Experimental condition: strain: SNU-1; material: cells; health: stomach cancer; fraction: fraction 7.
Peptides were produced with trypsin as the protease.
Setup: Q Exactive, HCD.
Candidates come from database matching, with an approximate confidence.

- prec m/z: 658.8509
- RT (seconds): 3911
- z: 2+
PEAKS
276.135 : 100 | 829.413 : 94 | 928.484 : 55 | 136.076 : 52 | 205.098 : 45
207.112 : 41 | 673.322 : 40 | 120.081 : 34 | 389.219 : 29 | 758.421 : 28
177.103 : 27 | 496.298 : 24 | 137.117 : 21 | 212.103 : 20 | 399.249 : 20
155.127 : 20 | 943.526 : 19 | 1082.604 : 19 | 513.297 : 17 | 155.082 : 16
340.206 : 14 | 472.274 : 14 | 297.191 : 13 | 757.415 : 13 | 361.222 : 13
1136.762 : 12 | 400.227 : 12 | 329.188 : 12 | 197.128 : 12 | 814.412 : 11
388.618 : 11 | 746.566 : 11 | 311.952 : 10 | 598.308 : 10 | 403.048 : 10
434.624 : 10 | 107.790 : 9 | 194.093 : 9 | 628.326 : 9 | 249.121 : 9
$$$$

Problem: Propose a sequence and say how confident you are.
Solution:
1. GFALVGVGSEASSK[Label:13C(6)15N(2)]: 99%

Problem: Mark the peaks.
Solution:
| m/z | ion |
|---|---|
| 276.135 | b3 |
| 829.413 | y9 |
| 928.484 | y10 |
| 205.098 | b2 |
| 673.322 | y7 |
| 120.081 | F immonium |
| 389.219 | b4 |
| 177.103 | a2 |
| 137.117 | y1-H2O |
| 155.127 | y1 |
| 361.222 | a4 |
| 400.227 | y4 |
| 329.188 | y3 |

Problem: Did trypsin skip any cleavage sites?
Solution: The peptide contains none.